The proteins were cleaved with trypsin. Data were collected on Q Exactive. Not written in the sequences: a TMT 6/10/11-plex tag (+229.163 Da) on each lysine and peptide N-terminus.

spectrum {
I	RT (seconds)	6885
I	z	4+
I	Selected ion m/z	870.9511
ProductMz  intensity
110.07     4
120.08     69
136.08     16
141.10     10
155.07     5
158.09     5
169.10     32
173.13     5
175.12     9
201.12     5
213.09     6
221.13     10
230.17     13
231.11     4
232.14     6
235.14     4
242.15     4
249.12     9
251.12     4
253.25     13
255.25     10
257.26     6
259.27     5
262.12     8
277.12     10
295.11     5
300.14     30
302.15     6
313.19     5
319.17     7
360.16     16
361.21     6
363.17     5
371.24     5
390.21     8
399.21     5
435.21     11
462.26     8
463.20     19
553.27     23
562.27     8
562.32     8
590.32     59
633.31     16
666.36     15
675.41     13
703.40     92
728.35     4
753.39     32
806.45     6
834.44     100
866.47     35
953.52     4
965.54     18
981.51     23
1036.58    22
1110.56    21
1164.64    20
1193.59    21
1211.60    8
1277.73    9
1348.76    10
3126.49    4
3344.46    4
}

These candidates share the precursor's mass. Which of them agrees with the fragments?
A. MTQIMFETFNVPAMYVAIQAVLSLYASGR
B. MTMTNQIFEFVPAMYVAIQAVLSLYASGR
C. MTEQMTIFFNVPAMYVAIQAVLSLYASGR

Best fit: A
For the b and y ions, the match counts are 21 for A, 15 for B and 16 for C.

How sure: secure, 99%
Assigned peaks: b(5)+ at 834.44, b(4)+ at 703.40, imm(F) at 120.08, b(3)+ at 590.32, y(8)+ at 866.47, int PA at 169.10, y(7)+ at 753.39, int PAM at 300.14, y(5)+ at 553.27, b(6)+ at 981.51, y(10)+ at 1036.58, b(7)+ at 1110.56, b(8)-H2O+ at 1193.59, y(11)+ at 1164.64, int PAMY at 463.20, y(9)+ at 965.54, imm(Y) at 136.08, int PAMYVA at 633.31, y(6)+ at 666.36, a(4)+ at 675.41, cleaved tag at 230.17, y(13)+ at 1348.76, int TF-CO at 221.13, int FE at 277.12, int PA-CO at 141.10, y(1)+ at 175.12, y(12)+ at 1277.73, int TF at 249.12, b(2)+ at 462.26, a(3)+ at 562.32, b(8)+ at 1211.60, y(4)+ at 390.21, int FN at 262.12, int PAMYV at 562.27, y(3)+ at 319.17, y(3)-NH3+ at 302.15, b(1)+ at 361.21, a(5)+ at 806.45, y(2)+ at 232.14, int LS-CO at 173.13, int AIQ at 313.19, int MY at 295.11, int TFN at 363.17, y(1)-NH3+ at 158.09, int LS at 201.12, int VPAM at 399.21, a(6)+ at 953.52, int TF-H2O at 231.11, int QI at 242.15